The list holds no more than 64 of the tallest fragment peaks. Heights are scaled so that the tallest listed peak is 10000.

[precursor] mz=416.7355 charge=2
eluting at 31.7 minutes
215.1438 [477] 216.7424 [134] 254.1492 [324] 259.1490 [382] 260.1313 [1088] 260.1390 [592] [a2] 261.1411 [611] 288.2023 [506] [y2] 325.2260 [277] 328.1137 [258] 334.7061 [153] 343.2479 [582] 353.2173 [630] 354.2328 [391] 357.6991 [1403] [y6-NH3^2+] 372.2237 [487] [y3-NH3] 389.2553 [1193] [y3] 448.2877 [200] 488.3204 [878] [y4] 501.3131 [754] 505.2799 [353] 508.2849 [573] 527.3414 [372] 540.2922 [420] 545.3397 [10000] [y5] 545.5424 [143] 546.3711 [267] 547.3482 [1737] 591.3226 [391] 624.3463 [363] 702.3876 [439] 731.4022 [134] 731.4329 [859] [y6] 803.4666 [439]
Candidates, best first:
* TWGVTLR, confident, 99%
PTMs: none | Elemental formula: C38H61N11O10 | Matched intensity: 57% | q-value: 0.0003 | Protein match: TonB-dependent receptor (CCNA_00185, A0A0H3C662) | Residues: 832-838 | Protein's organism: Caulobacter vibrioides

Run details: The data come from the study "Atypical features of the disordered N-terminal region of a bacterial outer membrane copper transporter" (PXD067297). Sample from Caulobacter vibrioides NA1000. Cleaved with trypsin. The spectra were recorded on timsTOF Pro.